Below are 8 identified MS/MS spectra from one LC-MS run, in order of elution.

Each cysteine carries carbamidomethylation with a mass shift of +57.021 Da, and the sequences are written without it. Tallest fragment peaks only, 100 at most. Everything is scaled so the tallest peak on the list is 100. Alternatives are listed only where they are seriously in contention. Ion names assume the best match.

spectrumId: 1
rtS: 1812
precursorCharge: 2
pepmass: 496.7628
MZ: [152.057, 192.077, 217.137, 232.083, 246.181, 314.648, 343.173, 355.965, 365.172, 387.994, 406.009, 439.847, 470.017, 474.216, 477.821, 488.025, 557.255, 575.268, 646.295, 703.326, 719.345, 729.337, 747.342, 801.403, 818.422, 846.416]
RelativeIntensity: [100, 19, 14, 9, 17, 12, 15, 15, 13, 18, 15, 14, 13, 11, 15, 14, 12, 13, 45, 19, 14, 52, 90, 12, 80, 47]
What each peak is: 246.181: y2, 343.173: b3, 474.216: b4, 575.268: b5, 646.295: b6, 747.342: b7, 846.416: b8, 818.422: y8-H2O, 557.255: b5-H2O, 314.648: b6-H2O^2, 729.337: b7-H2O, 365.172: b7-H2O^2
Best hit: RGEMTATVK - near certain, 99%
Calculated monoisotopic mass: 991.5121 Da | Precursor error: -1.0 ppm | Explained intensity: 58% | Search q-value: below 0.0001 | Protein's organism: Ruegeria pomeroyi | Neutral mass: 991.511 Da | Order not fixed by the main ion series: R1-E3

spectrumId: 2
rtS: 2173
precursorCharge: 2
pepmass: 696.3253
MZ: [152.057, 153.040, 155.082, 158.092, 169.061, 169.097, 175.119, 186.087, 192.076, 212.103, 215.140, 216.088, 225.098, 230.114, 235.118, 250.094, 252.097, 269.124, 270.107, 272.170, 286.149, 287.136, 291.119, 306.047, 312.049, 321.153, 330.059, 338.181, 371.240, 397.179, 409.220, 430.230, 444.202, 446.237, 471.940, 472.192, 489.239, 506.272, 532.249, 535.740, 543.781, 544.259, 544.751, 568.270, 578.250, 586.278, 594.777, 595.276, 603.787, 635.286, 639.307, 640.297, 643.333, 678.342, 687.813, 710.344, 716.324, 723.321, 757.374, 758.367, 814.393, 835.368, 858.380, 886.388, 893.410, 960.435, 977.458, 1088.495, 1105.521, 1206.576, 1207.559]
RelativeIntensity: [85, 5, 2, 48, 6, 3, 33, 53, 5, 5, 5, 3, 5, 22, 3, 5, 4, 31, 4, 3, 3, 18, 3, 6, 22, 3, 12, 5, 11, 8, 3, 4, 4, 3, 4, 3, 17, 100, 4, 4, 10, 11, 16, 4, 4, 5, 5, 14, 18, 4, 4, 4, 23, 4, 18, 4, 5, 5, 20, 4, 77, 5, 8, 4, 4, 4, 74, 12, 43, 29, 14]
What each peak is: 175.119: y1, 338.181: y2, 409.220: y3, 506.272: y4, 643.333: y5, 757.374: y6, 814.393: y7, 977.458: y8, 489.239: y8^2, 1105.521: y9, 1206.576: y10, 603.787: y10^2, 639.307: y11^2, 186.087: b2, 287.136: b3, 578.250: b5, 635.286: b6, 886.388: b8, 321.153: y2-NH3, 960.435: y8-NH3, 1088.495: y9-NH3, 544.751: y9-NH3^2, 594.777: y10-H2O^2, 595.276: y10-NH3^2, 169.061: b2-NH3, 269.124: b3-H2O, 270.107: b3-NH3, 397.179: b4-H2O, 158.092: a2, 687.813: precursor-NH3^2, 169.097: int PA, 212.103: int TQ-H2O, 230.114: int TQ, 235.118: int HP, 472.192: int YGNH
Best hit: NATQYGNHPAYR - near certain, 99%
Calculated monoisotopic mass: 1390.6378 Da | Precursor error: -1.3 ppm | Explained intensity: 72% | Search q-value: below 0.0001 | Protein's organism: Ruegeria pomeroyi | Neutral mass: 1390.636 Da | Order not fixed by the main ion series: none

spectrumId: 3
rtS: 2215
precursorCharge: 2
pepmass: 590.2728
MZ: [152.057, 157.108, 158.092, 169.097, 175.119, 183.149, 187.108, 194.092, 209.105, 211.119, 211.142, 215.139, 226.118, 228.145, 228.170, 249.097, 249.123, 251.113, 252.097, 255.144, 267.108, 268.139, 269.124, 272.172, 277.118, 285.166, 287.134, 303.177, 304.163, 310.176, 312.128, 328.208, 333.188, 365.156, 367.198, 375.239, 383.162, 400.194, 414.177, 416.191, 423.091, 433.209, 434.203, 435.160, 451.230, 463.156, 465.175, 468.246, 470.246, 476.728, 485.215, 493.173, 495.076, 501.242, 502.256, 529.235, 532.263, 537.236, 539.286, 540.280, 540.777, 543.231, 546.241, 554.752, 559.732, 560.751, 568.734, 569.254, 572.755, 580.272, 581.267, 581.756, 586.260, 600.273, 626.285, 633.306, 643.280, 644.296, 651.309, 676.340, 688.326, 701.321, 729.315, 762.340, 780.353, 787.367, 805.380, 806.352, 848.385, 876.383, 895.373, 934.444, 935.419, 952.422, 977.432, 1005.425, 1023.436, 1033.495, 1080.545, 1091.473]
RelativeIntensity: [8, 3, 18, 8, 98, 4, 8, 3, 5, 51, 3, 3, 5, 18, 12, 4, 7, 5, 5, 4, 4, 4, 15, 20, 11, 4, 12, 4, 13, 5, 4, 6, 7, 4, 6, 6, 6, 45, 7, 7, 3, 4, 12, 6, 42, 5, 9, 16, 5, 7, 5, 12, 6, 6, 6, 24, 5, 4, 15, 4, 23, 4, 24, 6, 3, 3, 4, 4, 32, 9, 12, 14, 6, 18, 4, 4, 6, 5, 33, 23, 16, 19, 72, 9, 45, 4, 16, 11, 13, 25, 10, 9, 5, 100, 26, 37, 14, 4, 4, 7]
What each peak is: 175.119: y1, 304.163: y2, 451.230: y3, 580.272: y4, 651.309: y5, 780.353: y6, 895.373: y7, 554.752: y9^2, 228.145: b2, 285.166: b3, 400.194: b4, 529.235: b5, 600.273: b6, 729.315: b7, 876.383: b8, 1005.425: b9, 157.108: y1-H2O, 158.092: y1-NH3, 287.134: y2-NH3, 434.203: y3-NH3, 762.340: y6-H2O, 1091.473: y9-NH3, 546.241: y9-NH3^2, 211.119: b2-NH3, 268.139: b3-NH3, 383.162: b4-NH3, 501.242: a5, 701.321: a7, 848.385: a8, 977.432: a9, 581.267: precursor-H2O^2, 581.756: precursor-NH3^2, 249.123: int EF-CO, 277.118: int EF
Best hit: ARGDEAEFER - near certain, 99%
Calculated monoisotopic mass: 1178.5316 Da | Precursor error: -0.5 ppm | Explained intensity: 56% | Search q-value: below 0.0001 | Protein's organism: Ruegeria pomeroyi | Neutral mass: 1178.531 Da | Order not fixed by the main ion series: none
Looks chimeric with: VKFEHATGYK, 2+, precursor 590.31. Ions: 228.170: b2, 310.176: y2, 367.198: y3, 375.239: b3, 468.246: y4, 676.340: y6, 805.380: y7, 1080.545: y9

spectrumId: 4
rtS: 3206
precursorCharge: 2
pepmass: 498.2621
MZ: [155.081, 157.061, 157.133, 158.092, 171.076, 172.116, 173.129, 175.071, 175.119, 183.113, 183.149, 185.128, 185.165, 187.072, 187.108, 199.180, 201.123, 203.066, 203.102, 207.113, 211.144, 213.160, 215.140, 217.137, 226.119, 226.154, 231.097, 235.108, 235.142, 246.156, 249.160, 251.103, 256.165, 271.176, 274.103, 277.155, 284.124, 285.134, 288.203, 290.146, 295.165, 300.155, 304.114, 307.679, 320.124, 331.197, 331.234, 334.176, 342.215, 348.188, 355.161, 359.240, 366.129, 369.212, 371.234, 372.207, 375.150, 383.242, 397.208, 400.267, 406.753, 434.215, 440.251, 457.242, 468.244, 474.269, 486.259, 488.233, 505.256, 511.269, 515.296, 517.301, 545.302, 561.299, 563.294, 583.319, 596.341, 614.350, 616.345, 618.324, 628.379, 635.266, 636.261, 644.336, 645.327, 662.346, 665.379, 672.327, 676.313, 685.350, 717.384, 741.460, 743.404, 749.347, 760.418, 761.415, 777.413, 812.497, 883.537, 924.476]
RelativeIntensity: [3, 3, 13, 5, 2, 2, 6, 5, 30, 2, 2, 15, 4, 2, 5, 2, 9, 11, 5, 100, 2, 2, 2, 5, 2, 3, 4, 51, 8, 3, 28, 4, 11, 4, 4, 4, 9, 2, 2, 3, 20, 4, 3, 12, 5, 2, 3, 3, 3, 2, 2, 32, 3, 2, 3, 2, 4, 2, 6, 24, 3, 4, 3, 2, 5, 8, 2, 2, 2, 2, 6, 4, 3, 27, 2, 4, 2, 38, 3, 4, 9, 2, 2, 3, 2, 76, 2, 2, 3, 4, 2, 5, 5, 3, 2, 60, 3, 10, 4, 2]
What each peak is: 175.119: y1, 288.203: y2, 359.240: y3, 474.269: y4, 561.299: y5, 662.346: y6, 761.415: y7, 924.476: y8, 235.108: b2, 334.176: b3, 158.092: y1-NH3, 271.176: y2-NH3, 342.215: y3-NH3, 457.242: y4-NH3, 644.336: y6-H2O, 743.404: y7-H2O, 372.207: y7-H2O^2, 207.113: a2, 173.129: int VT-CO, 175.071: int SD-CO, 183.113: int VT-H2O, 187.072: int DA, 201.123: int VT, 203.066: int SD, 274.103: int SDA, 300.155: int DAL, 304.114: int TSD, 375.150: int TSDA
Best hit: AYVTSDALR - near certain, 99%
Calculated monoisotopic mass: 994.5084 Da | Precursor error: +1.3 ppm | Explained intensity: 55% | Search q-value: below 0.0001 | Protein's organism: Ruegeria pomeroyi | Neutral mass: 994.510 Da | Order not fixed by the main ion series: none
Looks chimeric with: LAALIDPKR, 2+, precursor 498.81. Ions: 185.128: b2, 256.165: b3, 400.267: y3, 515.296: y4, 628.379: y5, 741.460: y6, 812.497: y7, 883.537: y8

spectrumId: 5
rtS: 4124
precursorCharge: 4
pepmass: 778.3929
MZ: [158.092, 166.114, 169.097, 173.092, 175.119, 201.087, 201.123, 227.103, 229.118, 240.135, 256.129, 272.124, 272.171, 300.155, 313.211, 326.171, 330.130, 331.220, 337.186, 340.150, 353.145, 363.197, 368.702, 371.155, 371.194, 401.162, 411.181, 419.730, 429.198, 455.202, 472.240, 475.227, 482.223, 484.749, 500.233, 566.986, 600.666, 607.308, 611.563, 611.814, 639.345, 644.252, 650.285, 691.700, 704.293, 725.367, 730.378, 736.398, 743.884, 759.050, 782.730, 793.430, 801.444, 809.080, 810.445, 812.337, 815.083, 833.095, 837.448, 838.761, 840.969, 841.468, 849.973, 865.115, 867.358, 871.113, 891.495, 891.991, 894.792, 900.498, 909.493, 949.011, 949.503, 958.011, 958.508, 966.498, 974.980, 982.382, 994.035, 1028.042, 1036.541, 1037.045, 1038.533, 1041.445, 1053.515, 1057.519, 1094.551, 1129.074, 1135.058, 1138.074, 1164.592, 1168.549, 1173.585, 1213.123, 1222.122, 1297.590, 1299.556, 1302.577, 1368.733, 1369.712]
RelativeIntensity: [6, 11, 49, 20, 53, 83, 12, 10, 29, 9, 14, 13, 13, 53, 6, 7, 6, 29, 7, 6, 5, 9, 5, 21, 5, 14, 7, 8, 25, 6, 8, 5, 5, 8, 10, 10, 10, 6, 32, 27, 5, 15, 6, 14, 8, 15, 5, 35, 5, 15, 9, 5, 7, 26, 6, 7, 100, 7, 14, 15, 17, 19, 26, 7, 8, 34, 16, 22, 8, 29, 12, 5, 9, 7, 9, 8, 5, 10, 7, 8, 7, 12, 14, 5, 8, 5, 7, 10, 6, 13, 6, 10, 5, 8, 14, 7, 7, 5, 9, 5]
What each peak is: 175.119: y1, 331.220: y2, 166.114: y2^2, 484.749: y9^2, 801.444: y15^2, 849.973: y16^2, 566.986: y16^3, 900.498: y17^2, 600.666: y17^3, 958.011: y18^2, 1037.045: y20^2, 691.700: y20^3, 1094.551: y21^2, 1138.074: y22^2, 759.050: y22^3, 1173.585: y23^2, 782.730: y23^3, 1222.122: y24^2, 815.083: y24^3, 838.761: y25^3, 871.113: y26^3, 894.792: y27^3, 201.087: b2, 300.155: b3, 429.198: b4, 500.233: b5, 158.092: y1-NH3, 313.211: y2-H2O, 840.969: y16-H2O^2, 841.468: y16-NH3^2, 891.495: y17-H2O^2, 891.991: y17-NH3^2, 949.011: y18-H2O^2, 949.503: y18-NH3^2, 1028.042: y20-H2O^2, 1129.074: y22-H2O^2, 1213.123: y24-H2O^2, 482.223: b5-H2O, 173.092: a2, 472.240: a5, 169.097: int AP, 201.123: int EV-CO, 229.118: int EV, 240.135: int APA, 256.129: int PAS, 272.124: int AEA, 337.186: int APAP, 371.155: int PASD, 958.508: y18^2 iso1
Best hit: AEVEAPAPASDSADTPPLARPVPGPAEADRR - near certain, 99%
Calculated monoisotopic mass: 3109.5429 Da | Precursor error: -0.1 ppm | Explained intensity: 66% | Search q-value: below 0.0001 | Protein's organism: Ruegeria pomeroyi | Neutral mass: 3109.542 Da | Order not fixed by the main ion series: A1-E2, S12-A13, P17-V22, P23-D29
Looks chimeric with: NATRPANIAEEDSETPYLTSR, 3+, precursor 779.04. Ions: 363.197: y3, 639.345: y5, 725.367: b7, 736.398: y6, 837.448: y7, 909.493: b9, 1038.533: b10, 1053.515: y9, 1168.549: y10, 1297.590: y11

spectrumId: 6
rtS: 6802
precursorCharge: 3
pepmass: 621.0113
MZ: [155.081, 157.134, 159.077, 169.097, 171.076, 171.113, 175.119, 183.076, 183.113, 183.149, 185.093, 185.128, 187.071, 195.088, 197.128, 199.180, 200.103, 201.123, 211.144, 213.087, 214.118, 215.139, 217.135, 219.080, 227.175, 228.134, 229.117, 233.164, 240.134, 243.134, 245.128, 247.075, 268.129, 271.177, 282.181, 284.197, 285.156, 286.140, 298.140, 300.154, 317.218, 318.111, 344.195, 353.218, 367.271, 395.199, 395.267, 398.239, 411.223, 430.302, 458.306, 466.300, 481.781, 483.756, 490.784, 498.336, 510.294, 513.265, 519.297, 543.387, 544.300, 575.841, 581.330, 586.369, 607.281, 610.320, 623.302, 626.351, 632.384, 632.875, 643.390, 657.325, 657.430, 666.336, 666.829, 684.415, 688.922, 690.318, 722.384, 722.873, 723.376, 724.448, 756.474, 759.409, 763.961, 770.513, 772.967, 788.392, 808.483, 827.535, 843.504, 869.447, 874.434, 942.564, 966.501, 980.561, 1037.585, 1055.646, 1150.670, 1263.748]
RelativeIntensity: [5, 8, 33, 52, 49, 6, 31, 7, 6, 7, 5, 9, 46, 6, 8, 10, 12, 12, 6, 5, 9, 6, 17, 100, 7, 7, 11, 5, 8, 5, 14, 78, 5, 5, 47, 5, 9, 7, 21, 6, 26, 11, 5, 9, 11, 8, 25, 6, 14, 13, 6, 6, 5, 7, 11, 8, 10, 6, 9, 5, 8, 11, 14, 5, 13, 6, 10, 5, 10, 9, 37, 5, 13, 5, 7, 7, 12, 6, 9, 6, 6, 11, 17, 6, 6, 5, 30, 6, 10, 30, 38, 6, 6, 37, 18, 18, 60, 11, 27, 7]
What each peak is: 175.119: y1, 759.409: y7, 874.434: y8, 171.113: b2
Best hit: GIPALFIFKDGQVVSNR - very likely, 90%
Calculated monoisotopic mass: 1860.0258 Da | Precursor error: -7.4 ppm | Explained intensity: 3% | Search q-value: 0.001 | Protein's organism: Ruegeria pomeroyi | Neutral mass: 1860.012 Da | Order not fixed by the main ion series: G1-I2, P3-K9, G11-N16
Looks chimeric with: GELDGLNLIGLK, 2+, precursor 621.36. Ions: 187.071: b2, 300.154: b3, 317.218: y3, 430.302: y4, 543.387: y5, 657.430: y6, 770.513: y7, 827.535: y8, 942.564: y9, 1055.646: y10

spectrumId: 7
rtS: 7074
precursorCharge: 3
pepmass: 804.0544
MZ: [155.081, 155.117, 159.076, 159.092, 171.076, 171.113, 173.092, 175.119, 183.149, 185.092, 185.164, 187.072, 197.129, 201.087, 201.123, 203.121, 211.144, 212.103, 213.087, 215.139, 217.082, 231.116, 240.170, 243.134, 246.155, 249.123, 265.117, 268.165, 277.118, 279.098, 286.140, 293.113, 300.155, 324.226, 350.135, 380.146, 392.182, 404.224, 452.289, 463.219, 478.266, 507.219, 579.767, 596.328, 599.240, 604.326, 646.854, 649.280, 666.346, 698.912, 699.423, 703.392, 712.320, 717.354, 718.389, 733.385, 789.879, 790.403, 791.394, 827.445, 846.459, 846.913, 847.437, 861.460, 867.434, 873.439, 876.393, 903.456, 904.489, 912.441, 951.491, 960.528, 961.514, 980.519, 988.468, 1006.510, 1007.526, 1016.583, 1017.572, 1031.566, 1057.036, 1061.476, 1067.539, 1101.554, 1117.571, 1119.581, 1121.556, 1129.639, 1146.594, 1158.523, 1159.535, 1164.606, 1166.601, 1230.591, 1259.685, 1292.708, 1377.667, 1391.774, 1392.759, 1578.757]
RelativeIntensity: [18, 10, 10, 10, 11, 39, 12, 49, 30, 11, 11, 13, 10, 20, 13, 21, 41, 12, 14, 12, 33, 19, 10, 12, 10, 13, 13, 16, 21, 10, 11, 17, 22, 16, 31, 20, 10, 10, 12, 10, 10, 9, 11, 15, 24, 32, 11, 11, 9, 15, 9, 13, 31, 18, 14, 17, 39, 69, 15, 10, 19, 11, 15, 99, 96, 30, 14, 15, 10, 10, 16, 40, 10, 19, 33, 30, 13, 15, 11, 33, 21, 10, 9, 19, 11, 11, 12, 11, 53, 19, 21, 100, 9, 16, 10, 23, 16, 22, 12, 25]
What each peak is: 175.119: y1, 867.434: y7, 980.519: y8, 1117.571: y9, 1578.757: y13, 789.879: y13^2, 951.491: y16^2, 217.082: b2, 380.146: b3
Best hit: TDYEPLLPGCFHIPAPYTYR - very likely, 90%
Calculated monoisotopic mass: 2409.1464 Da | Precursor error: -2.1 ppm | Explained intensity: 15% | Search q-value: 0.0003 | Protein's organism: Ruegeria pomeroyi | Neutral mass: 2409.141 Da | Order not fixed by the main ion series: T1-D2, P5-L7, P8-F11, P14-Y19
Looks chimeric with: GLETGADDYVVKPYSVVELMAR, 3+, precursor 804.74. Ions: 171.113: b2, 246.155: y2, 300.155: b3, 718.389: y6, 904.489: y8, 1164.606: y10, 1292.708: y11, 1391.774: y12

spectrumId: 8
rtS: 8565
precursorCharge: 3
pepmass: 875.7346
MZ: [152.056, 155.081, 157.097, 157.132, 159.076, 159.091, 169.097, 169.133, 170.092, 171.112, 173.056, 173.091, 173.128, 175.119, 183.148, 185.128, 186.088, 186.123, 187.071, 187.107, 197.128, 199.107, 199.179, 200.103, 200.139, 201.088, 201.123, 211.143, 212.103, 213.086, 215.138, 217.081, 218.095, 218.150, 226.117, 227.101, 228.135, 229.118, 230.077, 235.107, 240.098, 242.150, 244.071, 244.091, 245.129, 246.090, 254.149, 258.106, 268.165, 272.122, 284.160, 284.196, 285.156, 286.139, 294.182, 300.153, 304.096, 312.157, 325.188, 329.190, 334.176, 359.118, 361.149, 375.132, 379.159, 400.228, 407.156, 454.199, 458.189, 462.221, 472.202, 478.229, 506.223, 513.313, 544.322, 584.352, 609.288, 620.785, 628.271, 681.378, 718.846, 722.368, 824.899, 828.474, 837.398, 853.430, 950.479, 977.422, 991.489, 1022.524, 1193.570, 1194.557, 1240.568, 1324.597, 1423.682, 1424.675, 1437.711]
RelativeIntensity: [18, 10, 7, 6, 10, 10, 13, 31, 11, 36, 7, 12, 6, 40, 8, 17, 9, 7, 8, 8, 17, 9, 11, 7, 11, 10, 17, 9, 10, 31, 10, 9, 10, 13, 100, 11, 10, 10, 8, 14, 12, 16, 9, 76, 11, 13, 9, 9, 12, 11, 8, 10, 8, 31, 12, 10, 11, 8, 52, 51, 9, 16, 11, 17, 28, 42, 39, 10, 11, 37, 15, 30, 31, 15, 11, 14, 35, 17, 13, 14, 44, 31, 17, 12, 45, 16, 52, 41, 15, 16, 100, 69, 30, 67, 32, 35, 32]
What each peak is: 218.150: y2, 462.221: y4, 609.288: y5, 722.368: y6, 837.398: y7, 950.479: y8, 1193.570: y11, 1324.597: y12, 1423.682: y13, 824.899: y15^2, 173.056: b2, 244.091: b3, 407.156: b4, 506.223: b5, 977.422: b10, 200.139: y2-H2O, 201.123: y2-NH3, 379.159: a4, 478.229: a5, 286.139: int VGE, 300.153: int DAL, 304.096: int MGD, 325.188: int PQV, 334.176: int AYV, 359.118: int GEGD, 375.132: int MGDA, 628.271: int PQVMGD, 1424.675: y13 iso1
Best hit: GDAYVGEGDIPQVMGDALDLFDEAK - near certain, 99%
Calculated monoisotopic mass: 2624.1952 Da | Precursor error: -5.0 ppm | Explained intensity: 44% | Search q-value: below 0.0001 | Protein's organism: Ruegeria pomeroyi | Neutral mass: 2624.182 Da | Order not fixed by the main ion series: G1-D2, G6-I10, P11-Q12, G15-A17, D22-E23, A24-K25

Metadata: Organisms in this study: Alteromonas macleodii and Ruegeria pomeroyi DSS-3. Sample details: strain: DSS-3; material: cells; medium: glucose + acetate. Digestion: trypsin. MS used: Orbitrap Fusion.